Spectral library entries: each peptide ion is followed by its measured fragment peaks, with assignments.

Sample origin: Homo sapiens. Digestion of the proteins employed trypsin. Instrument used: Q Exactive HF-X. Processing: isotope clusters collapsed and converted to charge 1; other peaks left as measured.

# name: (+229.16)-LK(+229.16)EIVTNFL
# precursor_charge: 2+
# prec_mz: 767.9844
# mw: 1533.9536
Peak m/z | Abund (%) | annotation
230.17 | 100 | whole tag
604.39 | 82 | 
376.28 | 78 | 
1012.54 | 75 | 
642.42 | 69 | 
829.56 | 64 | b3
1256.80 | 59 | b7
942.64 | 55 | b4
505.32 | 49 | 
755.50 | 48 | 
120.08 | 47 | immonium F
1041.71 | 45 | b5
529.33 | 44 | 
1030.58 | 41 | 
110.07 | 35 | 
1142.76 | 31 | b6
1125.63 | 30 | 
808.45 | 28 | 
916.54 | 24 | 
914.64 | 21 | a4
155.08 | 20 | 
1410.76 | 20 | 
1097.63 | 18 | 
416.25 | 17 | 
216.10 | 16 | 
268.17 | 16 | 
777.47 | 15 | 
1167.63 | 14 | 
133.04 | 14 | 
1228.80 | 14 | a7
1013.71 | 14 | a5
718.47 | 14 | 
1124.74 | 14 | b6-H2O
223.08 | 14 | 
694.41 | 13 | 
136.08 | 13 | 
1238.78 | 13 | b7-H2O
212.10 | 13 | 
927.53 | 12 | 
229.12 | 12 | 
343.25 | 12 | b1
1517.94 | 11 | 
915.53 | 10 | 
1184.65 | 10 | 
269.12 | 10 | 
195.09 | 10 | 
487.31 | 10 | 
175.16 | 10 | 
442.32 | 9 | 
676.42 | 9 | 
175.12 | 9 | 
275.08 | 9 | 
504.33 | 9 | 
188.16 | 9 | 
961.59 | 8 | 
825.53 | 8 | 
279.17 | 8 | y2
234.12 | 8 | 
717.48 | 8 | 
955.52 | 8 | 
1003.60 | 8 | 
885.59 | 8 | 
1114.76 | 7 | a6
995.52 | 7 | 
Confidence: firm

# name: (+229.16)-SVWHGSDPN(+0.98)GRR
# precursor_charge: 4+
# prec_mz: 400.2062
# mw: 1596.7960
Peak m/z | Abund (%) | annotation
110.07 | 100 | immonium H
600.32 | 89 | y5
194.62 | 66 | y3 2+
503.27 | 65 | y4
416.27 | 55 | b2
317.20 | 43 | b1
711.41 | 41 | a4
159.09 | 35 | immonium W
175.12 | 31 | y1
230.17 | 29 | whole tag
602.35 | 27 | b3
388.28 | 22 | a2
397.15 | 20 | int. HGSD
582.31 | 19 | 
222.10 | 17 | 
754.45 | 16 | 
376.28 | 16 | 
574.36 | 15 | a3
998.49 | 15 | b7
583.29 | 14 | y5-NH3
694.39 | 14 | 
243.62 | 12 | y4-NH3 2+
739.41 | 11 | b4
882.55 | 11 | 
796.43 | 11 | b5
371.21 | 10 | y3-NH3
195.09 | 10 | int. HG
485.26 | 9 | y4-H2O
811.47 | 9 | 
257.17 | 9 | 
910.54 | 9 | 
234.10 | 8 | 
232.14 | 8 | 
116.07 | 8 | 
388.24 | 8 | y3
486.24 | 8 | y4-NH3
687.39 | 7 | 
214.76 | 7 | 
666.39 | 7 | 
112.09 | 7 | immonium R-NH3
995.63 | 6 | 
433.30 | 6 | 
271.17 | 6 | 
473.29 | 6 | 
289.21 | 6 | a1
426.21 | 6 | int. PN(+0.98)GR
490.32 | 6 | 
501.32 | 6 | 
444.22 | 5 | 
279.12 | 5 | 
462.26 | 5 | 
177.09 | 5 | 
799.54 | 5 | 
859.40 | 4 | y8
229.14 | 4 | 
1181.71 | 4 | 
213.09 | 4 | int. DP
443.24 | 4 | 
369.22 | 4 | 
328.21 | 4 | 
243.13 | 4 | 
242.08 | 4 | 
430.29 | 4 | 
186.11 | 3 | y3-NH3 2+
Confidence: firm

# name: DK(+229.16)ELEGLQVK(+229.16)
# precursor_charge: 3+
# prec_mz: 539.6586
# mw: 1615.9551
Peak m/z | Abund (%) | annotation
376.28 | 100 | y1
475.34 | 70 | y2
230.17 | 68 | whole tag
602.34 | 60 | b3
603.40 | 41 | y3
473.29 | 39 | b2
175.12 | 28 | 
586.38 | 25 | y3-NH3
860.41 | 23 | 
902.49 | 19 | 
102.05 | 17 | immonium E
715.42 | 17 | b4
143.12 | 16 | int. GL-CO
585.39 | 16 | y3-H2O
901.48 | 15 | b6
561.33 | 15 | 
110.07 | 15 | 
343.25 | 14 | 
773.51 | 12 | y5
574.34 | 12 | a3
101.07 | 11 | immonium Q
183.11 | 11 | 
924.52 | 11 | 
487.31 | 11 | int. K(+229.16)E
543.32 | 10 | 
679.36 | 10 | 
187.07 | 9 | int. EG
662.38 | 9 | 
488.28 | 8 | 
136.08 | 8 | 
171.11 | 8 | int. GL
670.40 | 7 | 
845.47 | 7 | b5 isotope
243.13 | 7 | int. EL
844.46 | 7 | b5
617.33 | 7 | 
330.27 | 7 | 
313.24 | 7 | 
644.37 | 7 | 
792.45 | 7 | 
215.14 | 7 | int. EL-CO
457.30 | 6 | 
634.38 | 6 | 
315.26 | 6 | 
816.46 | 6 | a5
248.18 | 6 | 
1998.27 | 6 | 
197.13 | 6 | 
923.51 | 6 | 
607.32 | 6 | 
2001.27 | 5 | 
803.39 | 5 | 
155.08 | 5 | 
873.49 | 5 | a6
957.46 | 5 | 
618.35 | 5 | 
254.15 | 4 | 
515.30 | 4 | 
445.30 | 4 | a2
120.08 | 4 | 
705.34 | 4 | 
212.10 | 4 | 
386.26 | 4 | 
786.46 | 4 | 
Confidence: firm

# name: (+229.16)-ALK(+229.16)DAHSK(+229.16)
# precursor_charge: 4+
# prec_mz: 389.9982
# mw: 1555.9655
Peak m/z | Abund (%) | annotation
136.08 | 100 | 
615.37 | 56 | 
886.58 | 31 | b4
110.07 | 23 | immonium H
230.17 | 20 | whole tag
147.04 | 17 | 
973.61 | 15 | 
598.34 | 14 | 
463.31 | 14 | y2
957.62 | 13 | 
376.28 | 13 | y1
119.05 | 8 | 
597.36 | 7 | 
478.82 | 7 | 
793.56 | 7 | 
1054.68 | 7 | 
290.67 | 5 | 
447.31 | 4 | 
396.78 | 4 | 
478.32 | 4 | 
181.10 | 4 | 
209.10 | 3 | 
814.59 | 3 | 
488.31 | 3 | 
1053.68 | 3 | 
600.37 | 3 | y3
800.50 | 2 | 
396.28 | 2 | b2-H2O
729.45 | 2 | 
760.42 | 2 | 
301.21 | 2 | b1
771.55 | 2 | b3
582.32 | 2 | 
1082.67 | 2 | 
732.46 | 2 | 
916.59 | 2 | 
1066.68 | 2 | 
552.33 | 2 | 
219.64 | 2 | 
205.64 | 1 | 
1538.96 | 1 | 
653.39 | 1 | y4-H2O
233.13 | 1 | 
330.27 | 1 | 
559.33 | 1 | 
181.11 | 1 | 
386.26 | 1 | 
414.29 | 1 | b2
443.29 | 1 | 
313.24 | 1 | 
192.08 | 1 | 
636.44 | 1 | 
898.56 | 1 | 
1401.85 | 1 | 
Confidence: firm